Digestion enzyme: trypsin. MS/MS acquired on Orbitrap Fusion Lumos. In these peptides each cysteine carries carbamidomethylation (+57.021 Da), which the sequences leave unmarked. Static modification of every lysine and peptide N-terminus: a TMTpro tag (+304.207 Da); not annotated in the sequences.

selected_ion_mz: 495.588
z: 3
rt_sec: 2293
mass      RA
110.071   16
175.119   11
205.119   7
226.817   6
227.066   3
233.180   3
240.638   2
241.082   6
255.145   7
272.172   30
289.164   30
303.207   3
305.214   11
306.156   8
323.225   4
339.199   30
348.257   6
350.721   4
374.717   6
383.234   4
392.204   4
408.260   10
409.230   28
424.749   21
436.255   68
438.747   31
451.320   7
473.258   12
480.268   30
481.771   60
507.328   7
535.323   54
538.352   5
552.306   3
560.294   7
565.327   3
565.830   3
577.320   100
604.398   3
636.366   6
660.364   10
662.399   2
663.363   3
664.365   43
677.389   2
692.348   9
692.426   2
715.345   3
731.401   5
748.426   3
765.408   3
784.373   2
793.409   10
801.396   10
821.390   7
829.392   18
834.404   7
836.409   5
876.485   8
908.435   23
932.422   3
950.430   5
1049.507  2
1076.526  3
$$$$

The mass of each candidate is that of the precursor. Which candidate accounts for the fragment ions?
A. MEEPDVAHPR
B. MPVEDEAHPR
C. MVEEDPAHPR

Candidate C.

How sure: very high
Annotated peaks: [(110.071, "imm H"), (175.119, "y(1)"), (205.119, "y(3)++"), (240.638, "y(4)++"), (255.145, "y(2)-NH3"), (272.172, "y(2)"), (289.164, "y(5)++"), (305.214, "intact tag"), (306.156, "PAH internal"), (392.204, "y(3)-NH3"), (408.260, "a(1)"), (409.230, "y(3)"), (436.255, "b(1)"), (480.268, "y(4)"), (507.328, "a(2)"), (535.323, "b(2)"), (560.294, "y(5)-NH3"), (577.320, "y(5)"), (636.366, "a(3)"), (664.365, "b(3)"), (692.348, "y(6)"), (765.408, "a(4)"), (793.409, "b(4)"), (821.390, "y(7)"), (908.435, "b(5)"), (932.422, "y(8)-H2O"), (950.430, "y(8)"), (1049.507, "y(9)"), (1076.526, "b(7)")]